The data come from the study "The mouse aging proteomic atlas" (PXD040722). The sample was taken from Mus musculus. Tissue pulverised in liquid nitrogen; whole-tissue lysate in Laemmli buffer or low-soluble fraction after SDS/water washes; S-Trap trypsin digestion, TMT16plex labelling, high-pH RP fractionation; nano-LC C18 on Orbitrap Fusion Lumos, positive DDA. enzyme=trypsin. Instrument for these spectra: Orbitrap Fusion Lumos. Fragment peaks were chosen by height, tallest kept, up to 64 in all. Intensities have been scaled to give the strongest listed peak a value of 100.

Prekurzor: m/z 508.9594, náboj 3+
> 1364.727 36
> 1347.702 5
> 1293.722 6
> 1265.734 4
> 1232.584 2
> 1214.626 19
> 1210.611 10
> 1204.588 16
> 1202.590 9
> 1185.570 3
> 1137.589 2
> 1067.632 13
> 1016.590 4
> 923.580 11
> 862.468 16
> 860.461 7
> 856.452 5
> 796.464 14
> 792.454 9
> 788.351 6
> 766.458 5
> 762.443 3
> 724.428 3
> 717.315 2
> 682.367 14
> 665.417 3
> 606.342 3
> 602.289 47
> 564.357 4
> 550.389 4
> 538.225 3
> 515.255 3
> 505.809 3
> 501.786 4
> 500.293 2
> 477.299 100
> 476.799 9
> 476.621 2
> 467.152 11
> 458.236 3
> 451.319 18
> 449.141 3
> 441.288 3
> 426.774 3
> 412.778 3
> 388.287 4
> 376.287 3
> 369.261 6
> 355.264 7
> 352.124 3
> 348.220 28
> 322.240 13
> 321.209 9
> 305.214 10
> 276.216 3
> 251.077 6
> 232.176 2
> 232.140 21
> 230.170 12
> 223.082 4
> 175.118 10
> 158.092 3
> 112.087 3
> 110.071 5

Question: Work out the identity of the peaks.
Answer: 602.289: y6; 232.140: y2; 1067.632: b5; 923.580: b3; 175.118: y1; 305.214: intact tag; 1293.722: b7; 788.351: y8; 369.261: b1 2+; 1265.734: a7; 158.092: y1-NH3; 515.255: y5; 112.087: immonium R-NH3; 458.236: y4; 505.809: b4 2+; 717.315: y7

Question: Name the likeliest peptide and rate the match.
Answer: {"(+304.21)-K(+304.21)ADSGPEGR": 0.99}

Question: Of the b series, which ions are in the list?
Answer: b1, b3, b4, b5 and b7.

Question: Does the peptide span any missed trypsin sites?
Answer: Yes; the enzyme missed 1, after K1.